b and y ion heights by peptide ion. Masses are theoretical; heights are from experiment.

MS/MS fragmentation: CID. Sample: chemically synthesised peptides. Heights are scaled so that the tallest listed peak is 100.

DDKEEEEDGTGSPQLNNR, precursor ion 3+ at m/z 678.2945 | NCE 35
• 202.106; 1% "y3++"
• 231.061; 1% "b2"
• 244.603; 1% "b4++"
• 289.162; 8% "y2"
• 309.124; 1% "b5++"
• 359.156; 2% "b3"
• 371.204; 93% "y6++"
• 403.205; 21% "y3"
• 414.720; 11% "y7++"
• 438.167; 1% "b7++"
• 443.230; 13% "y8++"
• 488.199; 2% "b4"
• 493.754; 3% "y9++"
• 495.680; 2% "b8++"
• 516.289; 25% "y4"
• 522.265; 6% "y10++"
• 524.191; 3% "b9++"
• 574.715; 15% "b10++"
• 579.779; 4% "y11++"
• 603.226; 10% "b11++"
• 617.241; 6% "b5"
• 644.300; 22% "y12++"
• 644.347; 22% "y5"
• 646.742; 82% "b12++"
• 695.268; 2% "b13++"
• 708.821; 1% "y13++"
• 741.400; 100% "y6"
• 746.284; 8% "b6"
• 759.297; 9% "b14++"
• 815.839; 17% "b15++"
• 828.432; 13% "y7"
• 837.864; 2% "y15++"
• 872.861; 12% "b16++"
• 875.326; 10% "b7"
• 885.454; 20% "y8"
• 901.911; 1% "y16++"
• 929.882; 5% "b17++"
• 986.501; 2% "y9"
• 990.353; 13% "b8"
• 1043.523; 1% "y10"
• 1047.375; 3% "b9"
• 1148.423; 12% "b10"
• 1205.444; 6% "b11"
• 1292.476; 15% "b12"
• 1389.529; 1% "b13"
• 1630.672; 1% "b15"

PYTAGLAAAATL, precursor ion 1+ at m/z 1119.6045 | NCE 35
• 362.171; 4% "b3"
• 375.224; 1% "y4"
• 433.208; 5% "b4"
• 446.261; 1% "y5"
• 490.230; 3% "b5"
• 517.298; 1% "y6"
• 603.314; 18% "b6"
• 630.382; 2% "y7"
• 674.351; 29% "b7"
• 687.404; 2% "y8"
• 745.388; 49% "b8"
• 758.441; 2% "y9"
• 816.425; 88% "b9"
• 859.488; 11% "y10"
• 887.462; 100% "b10"
• 988.510; 68% "b11"
• 1022.552; 1% "y11"

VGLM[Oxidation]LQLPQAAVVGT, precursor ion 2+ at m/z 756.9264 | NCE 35
• 270.181; 1% "b3"
• 276.155; 6% "y3"
• 375.224; 6% "y4"
• 417.217; 7% "b4"
• 446.261; 4% "y5"
• 517.298; 2% "y6"
• 530.301; 11% "b5"
• 645.357; 5% "y7"
• 658.359; 40% "b6"
• 742.409; 37% "y8"
• 771.443; 100% "b7"
• 855.493; 29% "y9"
• 868.496; 1% "b8"
• 983.552; 4% "y10"
• 996.555; 6% "b9"
• 1067.592; 10% "b10"
• 1096.636; 4% "y11"
• 1138.629; 28% "b11"
• 1237.697; 73% "b12"
• 1243.672; 1% "y12"
• 1336.766; 14% "b13"
• 1393.787; 1% "b14"

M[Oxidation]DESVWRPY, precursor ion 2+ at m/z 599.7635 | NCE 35
• 182.081; 2% "y1"
• 263.070; 13% "b2"
• 279.134; 61% "y2"
• 311.161; 1% "y4++"
• 392.112; 22% "b3"
• 404.211; 1% "y6++"
• 435.235; 49% "y3"
• 460.700; 11% "b7++"
• 479.144; 9% "b4"
• 509.227; 13% "b8++"
• 526.246; 1% "y8++"
• 578.213; 23% "b5"
• 621.314; 83% "y4"
• 720.383; 18% "y5"
• 764.292; 23% "b6"
• 807.415; 34% "y6"
• 920.393; 100% "b7"
• 936.457; 11% "y7"
• 1017.446; 4% "b8"
• 1051.484; 3% "y8"

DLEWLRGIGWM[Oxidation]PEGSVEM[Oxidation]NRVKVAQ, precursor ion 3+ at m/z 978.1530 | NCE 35
• 317.182; 3% "y3"
• 350.727; 3% "y6++"
• 358.161; 5% "b3"
• 407.216; 5% "b6++"
• 407.748; 4% "y7++"
• 445.277; 15% "y4"
• 481.266; 5% "y8++"
• 492.269; 2% "b8++"
• 520.780; 2% "b9++"
• 544.240; 13% "b4"
• 544.345; 13% "y5"
• 595.322; 2% "y10++"
• 613.819; 13% "b10++"
• 638.838; 5% "y11++"
• 657.324; 22% "b5"
• 667.348; 21% "y12++"
• 687.337; 24% "b11++"
• 700.446; 13% "y6"
• 735.864; 7% "b12++"
• 780.396; 47% "y14++"
• 800.385; 15% "b13++"
• 813.425; 38% "b6"
• 814.489; 36% "y7"
• 853.914; 26% "y15++"
• 870.447; 29% "b7"
• 872.412; 38% "b15++"
• 946.953; 100% "y16++"
• 961.525; 62% "y8"
• 983.531; 35% "b8"
• 986.467; 1% "b17++"
• 1040.552; 47% "b9"
• 1059.985; 20% "b18++"
• 1060.517; 20% "y19++"
• 1090.567; 23% "y9"
• 1138.567; 19% "y20++"
• 1189.636; 13% "y10"
• 1226.632; 52% "b10"
• 1244.591; 55% "b21++"
• 1276.668; 24% "y11"
• 1288.149; 9% "y22++"
• 1308.639; 34% "b22++"
• 1333.689; 15% "y12"
• 1352.670; 19% "y23++"
• 1358.173; 9% "b23++"
• 1373.667; 65% "b11"
• 1409.212; 4% "y24++"
• 1462.732; 2% "y13"
• 1470.720; 3% "b12"
• 1559.785; 18% "y14"
• 1599.762; 6% "b13"
• 1706.820; 3% "y15"
• 1743.816; 1% "b15"
• 1842.884; 3% "b16"
• 1971.927; 2% "b17"

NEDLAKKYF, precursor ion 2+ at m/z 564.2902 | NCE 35
• 166.086; 6% "y1"
• 244.093; 41% "b2"
• 293.173; 1% "y4++"
• 329.150; 57% "y2"
• 336.172; 1% "b6++"
• 359.120; 52% "b3"
• 385.234; 6% "y6++"
• 400.219; 2% "b7++"
• 442.747; 60% "y7++"
• 457.245; 39% "y3"
• 472.204; 19% "b4"
• 481.751; 100% "b8++"
• 507.269; 33% "y8++"
• 543.241; 24% "b5"
• 585.340; 25% "y4"
• 656.377; 49% "y5"
• 671.336; 7% "b6"
• 769.461; 39% "y6"
• 799.431; 61% "b7"
• 884.488; 63% "y7"
• 962.494; 10% "b8"
• 1013.530; 1% "y8"

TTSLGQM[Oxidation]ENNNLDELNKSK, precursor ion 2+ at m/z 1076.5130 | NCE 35
• 362.240; 10% "y3"
• 403.219; 9% "b4"
• 476.283; 23% "y4"
• 530.785; 16% "y9++"
• 589.367; 32% "y5"
• 709.350; 8% "y12++"
• 718.409; 82% "y6"
• 735.334; 7% "b7"
• 782.867; 20% "y13++"
• 833.436; 55% "y7"
• 846.896; 11% "y14++"
• 864.377; 16% "b8"
• 875.407; 39% "y15++"
• 946.520; 9% "y8"
• 959.944; 20% "b17++"
• 975.465; 100% "y17++"
• 978.420; 14% "b9"
• 1003.460; 29% "b18++"
• 1025.989; 10% "y18++"
• 1060.563; 58% "y9"
• 1174.606; 24% "y10"
• 1206.505; 2% "b11"
• 1288.649; 50% "y11"
• 1319.590; 12% "b12"
• 1417.692; 54% "y12"
• 1434.617; 43% "b13"
• 1564.727; 33% "y13"
• 1676.743; 14% "b15"
• 1692.786; 6% "y14"
• 1749.807; 10% "y15"
• 1790.786; 4% "b16"
• 1949.923; 3% "y17"